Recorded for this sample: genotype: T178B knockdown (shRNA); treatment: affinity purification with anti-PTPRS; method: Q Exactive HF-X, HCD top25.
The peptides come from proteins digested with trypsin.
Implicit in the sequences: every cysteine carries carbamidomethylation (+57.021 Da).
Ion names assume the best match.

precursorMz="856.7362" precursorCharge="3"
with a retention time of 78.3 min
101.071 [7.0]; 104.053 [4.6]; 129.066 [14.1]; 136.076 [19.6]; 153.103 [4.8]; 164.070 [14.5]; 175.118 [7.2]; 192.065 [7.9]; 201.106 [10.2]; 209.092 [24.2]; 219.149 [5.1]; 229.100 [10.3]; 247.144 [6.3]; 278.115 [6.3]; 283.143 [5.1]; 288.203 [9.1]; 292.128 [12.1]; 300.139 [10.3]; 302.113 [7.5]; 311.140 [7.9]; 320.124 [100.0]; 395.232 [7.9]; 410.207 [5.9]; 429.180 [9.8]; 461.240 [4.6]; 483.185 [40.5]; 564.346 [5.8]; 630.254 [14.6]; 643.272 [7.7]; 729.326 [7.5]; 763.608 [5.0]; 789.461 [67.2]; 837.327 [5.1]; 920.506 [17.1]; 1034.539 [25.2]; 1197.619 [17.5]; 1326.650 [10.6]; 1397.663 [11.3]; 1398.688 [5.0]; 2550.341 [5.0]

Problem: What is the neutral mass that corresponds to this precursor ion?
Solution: M = (m/z − 1.00728) × 3 = 2567.187 Da.

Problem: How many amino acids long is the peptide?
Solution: Its length is 20 residues.

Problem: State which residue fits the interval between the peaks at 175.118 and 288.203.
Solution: For a gap of 113.085, the match is leucine or isoleucine (L/I), with residue mass 113.084.

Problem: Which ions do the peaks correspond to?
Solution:
m/z 175.118: y1
m/z 288.203: y2
m/z 564.346: y4
m/z 789.461: y6
m/z 395.232: y6^2+
m/z 920.506: y7
m/z 1034.539: y8
m/z 1197.619: y9
m/z 1326.650: y10
m/z 1397.663: y11
m/z 192.065: b1
m/z 320.124: b2
m/z 483.185: b3
m/z 630.254: b4
m/z 729.326: b5
m/z 302.113: b2-H2O
m/z 164.070: a1
m/z 292.128: a2
m/z 201.106: internal PM-CO
m/z 219.149: internal FV-CO
m/z 229.100: internal PM
m/z 247.144: internal FV
m/z 278.115: internal YN
m/z 283.143: internal YF-CO
m/z 300.139: internal PMA
m/z 311.140: internal YF
m/z 410.207: internal YFV
m/z 429.180: internal PMAE
m/z 461.240: internal FVVD
m/z 101.071: imm Q
m/z 104.053: imm M
m/z 136.076: imm Y

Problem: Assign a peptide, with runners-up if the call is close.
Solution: (+27.99)-YQYFVVDPMAEYNMPQYILR
Confidence: probable, 90%
Also possible: none

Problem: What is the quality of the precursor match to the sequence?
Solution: Taking 856.7361 as the calculated m/z, the error equals +0.1 ppm.

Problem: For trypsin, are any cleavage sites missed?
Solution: Missed sites: 0.

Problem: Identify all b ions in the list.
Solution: b1, b2, b3, b4 and b5.